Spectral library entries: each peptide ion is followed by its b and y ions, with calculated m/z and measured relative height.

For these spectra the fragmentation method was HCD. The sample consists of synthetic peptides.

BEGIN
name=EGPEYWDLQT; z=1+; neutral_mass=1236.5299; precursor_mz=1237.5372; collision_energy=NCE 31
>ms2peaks
248.12 = 17.7 = y(2)
284.12 = 58.8 = b(3)
413.17 = 38.2 = b(4)
576.23 = 100.0 = b(5)
662.31 = 35.3 = y(5)
762.31 = 97.1 = b(6)
877.34 = 50.0 = b(7)
990.42 = 76.5 = b(8)
1118.48 = 38.2 = b(9)
END

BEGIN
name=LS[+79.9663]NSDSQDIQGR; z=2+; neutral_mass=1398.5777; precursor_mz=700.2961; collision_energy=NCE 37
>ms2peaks
175.12 = 12.0 = y(1)
232.14 = 42.0 = y(2)
281.09 = 12.0 = b(2)
360.20 = 52.0 = y(3)
473.28 = 71.0 = y(4)
588.31 = 58.0 = y(5)
716.37 = 33.0 = y(6)
803.40 = 100.0 = y(7)
918.43 = 44.0 = y(8)
1005.46 = 31.0 = y(9)
1119.50 = 9.0 = y(10)
END

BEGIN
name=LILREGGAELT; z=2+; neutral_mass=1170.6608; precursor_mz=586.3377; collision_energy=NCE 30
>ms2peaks
120.07 = 20.0 = y(1)
227.18 = 13.0 = b(2)
233.15 = 20.0 = y(2)
405.75 = 2.0 = b(8)^2+
470.27 = 12.0 = b(9)^2+
496.36 = 3.0 = b(4)
625.40 = 2.0 = b(5)
682.42 = 2.0 = b(6)
739.45 = 3.0 = b(7)
810.48 = 17.0 = b(8)
832.42 = 2.0 = y(8)
939.53 = 100.0 = b(9)
945.50 = 14.0 = y(9)
1052.61 = 12.0 = b(10)
END

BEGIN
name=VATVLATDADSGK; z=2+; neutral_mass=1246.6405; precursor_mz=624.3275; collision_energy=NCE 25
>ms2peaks
171.11 = 26.0 = b(2)
204.13 = 2.0 = y(2)
272.16 = 32.0 = b(3)
291.17 = 8.0 = y(3)
371.23 = 21.0 = b(4)
406.19 = 4.0 = y(4)
439.22 = 5.0 = y(9)^2+
477.23 = 7.0 = y(5)
484.31 = 19.0 = b(5)
488.75 = 2.0 = y(10)^2+
539.27 = 13.0 = y(11)^2+
555.35 = 7.0 = b(6)
574.79 = 2.0 = y(12)^2+
592.26 = 15.0 = y(6)
656.40 = 1.0 = b(7)
693.30 = 49.0 = y(7)
764.34 = 99.0 = y(8)
877.43 = 100.0 = y(9)
976.49 = 19.0 = y(10)
1077.54 = 23.0 = y(11)
1148.58 = 5.0 = y(12)
END

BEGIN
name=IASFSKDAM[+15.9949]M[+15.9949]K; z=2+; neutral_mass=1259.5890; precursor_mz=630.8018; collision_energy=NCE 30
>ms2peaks
147.11 = 13.6 = y(1)
185.13 = 64.2 = b(2)
272.16 = 28.4 = b(3)
294.15 = 12.3 = y(2)
421.69 = 2.5 = y(7)^2+
441.18 = 2.5 = y(3)
484.23 = 3.7 = b(9)^2+
495.23 = 25.9 = y(8)^2+
512.22 = 18.5 = y(4)
538.74 = 100.0 = y(9)^2+
574.26 = 75.3 = y(10)^2+
627.25 = 21.0 = y(5)
634.36 = 3.7 = b(6)
749.38 = 17.3 = b(7)
755.34 = 18.5 = y(6)
820.42 = 3.7 = b(8)
842.37 = 38.3 = y(7)
967.46 = 7.4 = b(9)
989.44 = 14.8 = y(8)
1076.48 = 49.4 = y(9)
1114.49 = 2.5 = b(10)
1147.51 = 9.9 = y(10)
END

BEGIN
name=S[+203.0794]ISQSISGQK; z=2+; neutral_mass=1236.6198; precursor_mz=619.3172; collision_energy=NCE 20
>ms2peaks
147.11 = 3.0 = y(1)
332.19 = 3.0 = y(3)
404.20 = 13.0 = b(2)
417.72 = 31.0 = y(8)^2+
419.22 = 12.0 = y(4)
532.31 = 3.0 = y(5)
747.40 = 9.0 = y(7)
834.43 = 100.0 = y(8)
END

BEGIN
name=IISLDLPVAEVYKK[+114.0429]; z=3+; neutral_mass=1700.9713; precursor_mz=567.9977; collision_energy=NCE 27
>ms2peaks
227.18 = 37.0 = b(2)
314.21 = 5.0 = b(3)
389.25 = 11.0 = y(2)
426.23 = 6.0 = y(6)^2+
524.30 = 47.0 = y(8)^2+
542.32 = 17.0 = b(5)
552.31 = 45.0 = y(3)
580.84 = 11.0 = y(9)^2+
638.35 = 5.0 = y(10)^2+
651.38 = 30.0 = y(4)
655.40 = 25.0 = b(6)
694.89 = 4.0 = y(11)^2+
721.42 = 3.0 = b(13)^2+
738.41 = 47.0 = y(12)^2+
752.46 = 7.0 = b(7)
780.43 = 32.0 = y(5)
794.95 = 9.0 = y(13)^2+
851.46 = 55.0 = y(6)
922.56 = 4.0 = b(9)
950.53 = 14.0 = y(7)
1047.58 = 100.0 = y(8)
1051.60 = 5.0 = b(10)
1160.67 = 6.0 = y(9)
1275.69 = 9.0 = y(10)
END

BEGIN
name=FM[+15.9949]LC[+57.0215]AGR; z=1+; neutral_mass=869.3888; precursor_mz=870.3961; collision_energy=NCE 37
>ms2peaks
175.12 = 100.0 = y(1)
232.14 = 28.7 = y(2)
295.11 = 44.7 = b(2)
303.18 = 24.5 = y(3)
408.20 = 28.7 = b(3)
568.23 = 26.6 = b(4)
576.29 = 50.0 = y(5)
END